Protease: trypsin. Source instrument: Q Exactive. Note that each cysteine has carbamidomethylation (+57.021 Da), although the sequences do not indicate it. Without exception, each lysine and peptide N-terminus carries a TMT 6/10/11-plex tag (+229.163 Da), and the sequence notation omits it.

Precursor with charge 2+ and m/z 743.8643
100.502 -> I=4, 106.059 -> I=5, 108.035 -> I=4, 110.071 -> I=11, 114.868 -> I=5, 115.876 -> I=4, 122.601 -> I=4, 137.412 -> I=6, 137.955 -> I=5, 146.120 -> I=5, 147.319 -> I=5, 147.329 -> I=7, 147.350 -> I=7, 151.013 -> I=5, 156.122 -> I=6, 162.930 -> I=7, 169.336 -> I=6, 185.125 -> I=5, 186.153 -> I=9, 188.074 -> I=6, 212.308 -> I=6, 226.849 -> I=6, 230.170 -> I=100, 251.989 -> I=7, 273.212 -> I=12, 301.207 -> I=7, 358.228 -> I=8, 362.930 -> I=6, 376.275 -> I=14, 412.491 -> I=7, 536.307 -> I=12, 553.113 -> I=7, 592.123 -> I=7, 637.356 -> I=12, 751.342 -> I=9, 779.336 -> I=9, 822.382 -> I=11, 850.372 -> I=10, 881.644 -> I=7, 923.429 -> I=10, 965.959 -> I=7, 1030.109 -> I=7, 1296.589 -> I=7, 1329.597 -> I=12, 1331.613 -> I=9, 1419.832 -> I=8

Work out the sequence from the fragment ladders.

The precursor ion at m/z 743.8643 carries charge 2+, so its neutral mass is 1485.714 Da.

y ladder (C-terminus first), start = water + proton (19.018):
y1 376.275: +357.257 = K(+229.16)
y2 536.307: +160.032 = C(+57.02)
y3 637.356: +101.049 = T
What remains between the final y ion and the whole peptide (MH+)? 849.37 = an unresolved gap

b-ion ladder, read starting at the N-terminus, from a single proton (1.007):
b1 301.207: +300.200 = A with the terminal +229.16
b2 358.228: +57.021 = G
b? 779.336: +421.108 = an unresolved gap
b? 850.372: +71.036 = A
MH+ less water exceeds the last b ion by 618.34, corresponding to an unresolved gap

That gives AG{421.108}ATCK; these steps do not settle the rest.

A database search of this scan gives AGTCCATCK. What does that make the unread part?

421.108 = TC(cam)C(cam) (calculated 421.109)
Calculated mass 1485.714 Da; observed 1485.714 Da.

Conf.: high
Ion assignments:
- 230.170: cleaved tag
- 376.275: y_1+
- 536.307: y_2+
- 273.212: a_1+
- 637.356: y_3+
- 822.382: a_6+
- 850.372: b_6+
- 751.342: a_5+
- 779.336: b_5+
- 358.228: b_2+
- 301.207: b_1+